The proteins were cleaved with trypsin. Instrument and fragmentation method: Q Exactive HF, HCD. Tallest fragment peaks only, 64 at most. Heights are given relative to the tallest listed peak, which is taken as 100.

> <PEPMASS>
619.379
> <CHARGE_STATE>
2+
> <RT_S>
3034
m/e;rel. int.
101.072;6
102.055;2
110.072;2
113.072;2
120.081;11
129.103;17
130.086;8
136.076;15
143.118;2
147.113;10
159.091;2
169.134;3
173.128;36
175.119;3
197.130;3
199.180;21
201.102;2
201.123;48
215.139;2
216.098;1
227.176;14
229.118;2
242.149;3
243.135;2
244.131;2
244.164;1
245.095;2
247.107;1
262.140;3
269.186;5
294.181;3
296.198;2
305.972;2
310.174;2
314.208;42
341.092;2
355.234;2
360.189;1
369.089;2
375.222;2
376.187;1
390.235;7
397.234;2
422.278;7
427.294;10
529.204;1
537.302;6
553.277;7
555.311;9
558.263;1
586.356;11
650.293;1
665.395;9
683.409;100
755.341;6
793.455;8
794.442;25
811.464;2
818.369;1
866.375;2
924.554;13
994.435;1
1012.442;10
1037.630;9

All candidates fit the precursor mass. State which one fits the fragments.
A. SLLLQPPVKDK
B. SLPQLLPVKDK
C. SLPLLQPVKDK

Answer: A (SLLLQPPVKDK). Counting the matched b and y ions gives 11 for A, 6 for B and 6 for C.

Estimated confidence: 0.99
Annotated peaks: 683.409 = y_6 | 201.123 = b_2 | 314.208 = b_3 | 173.128 = a_2 | 794.442 = y_7-NH3 | 199.180 = LL-CO internal | 129.103 = y_1-H2O | 227.176 = LL internal | 924.554 = y_8 | 586.356 = y_5 | 427.294 = b_4 | 147.113 = y_1 | 665.395 = y_6-H2O | 1037.630 = y_9 | 793.455 = y_7-H2O | 130.086 = y_1-NH3 | 390.235 = y_3 | 422.278 = PPVK internal | 101.072 = immonium Q | 537.302 = PPVKD internal | 262.140 = y_2 | 242.149 = LQ internal | 169.134 = PV-CO internal | 294.181 = PPV internal | 197.130 = PV internal | 355.234 = LLQ internal | 811.464 = y_7 | 296.198 = b_3-H2O | 244.131 = y_2-H2O | 397.234 = y_7-H2O^2